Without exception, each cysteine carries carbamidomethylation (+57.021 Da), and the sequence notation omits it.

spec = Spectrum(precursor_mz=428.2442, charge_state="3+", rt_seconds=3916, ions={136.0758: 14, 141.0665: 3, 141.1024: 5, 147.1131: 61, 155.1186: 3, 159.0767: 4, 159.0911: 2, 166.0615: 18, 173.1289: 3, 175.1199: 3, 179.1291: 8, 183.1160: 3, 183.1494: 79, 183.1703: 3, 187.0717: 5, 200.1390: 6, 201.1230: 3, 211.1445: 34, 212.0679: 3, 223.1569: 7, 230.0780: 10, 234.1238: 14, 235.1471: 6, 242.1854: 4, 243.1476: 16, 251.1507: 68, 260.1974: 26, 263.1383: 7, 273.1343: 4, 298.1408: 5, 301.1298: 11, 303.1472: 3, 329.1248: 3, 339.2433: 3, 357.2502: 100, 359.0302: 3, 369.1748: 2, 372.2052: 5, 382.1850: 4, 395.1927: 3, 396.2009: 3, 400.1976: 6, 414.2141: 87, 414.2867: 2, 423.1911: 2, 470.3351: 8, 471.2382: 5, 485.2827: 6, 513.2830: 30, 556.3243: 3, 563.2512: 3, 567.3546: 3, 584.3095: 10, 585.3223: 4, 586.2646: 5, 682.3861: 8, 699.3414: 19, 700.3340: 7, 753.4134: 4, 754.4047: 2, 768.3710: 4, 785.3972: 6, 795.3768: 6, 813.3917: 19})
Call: IHYVADNIPIK
How sure: confident, 99%
Mods: none; Calculated monoisotopic mass: 1281.7081 Da; Backbone bonds with an ion: 9 of 10; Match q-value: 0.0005; Observed mass: 1281.711 Da; Residues whose order the peaks leave open: A5-D6
Fragment assignments:
136.08	Y immonium
147.11	y1+
159.08	int. AD-CO
179.13	y3++
183.15	int. IP-CO
187.07	int. AD
211.14	int. IP
223.16	a2+
230.08	int. DN
242.19	y2-H2O+
251.15	b2+
260.20	y2+
263.14	int. YV
273.13	int. HY-CO
301.13	int. HY
357.25	y3+
396.20	b3-H2O+
400.20	int. HYV
414.21	b3+
470.34	y4+
471.24	int. HYVA
513.28	b4+
567.35	y5-NH3+
585.32	y10++
699.34	b6+
753.41	y7-NH3+
785.40	a7+
795.38	b7-H2O+
813.39	b7+

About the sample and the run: Origin (species): Bombyx mori. Recorded for this sample: material: whole animal; time: egg, freshly laid (white); stage: egg. The proteins were cleaved with trypsin. How were the spectra acquired? On Orbitrap Exploris 480, using HCD.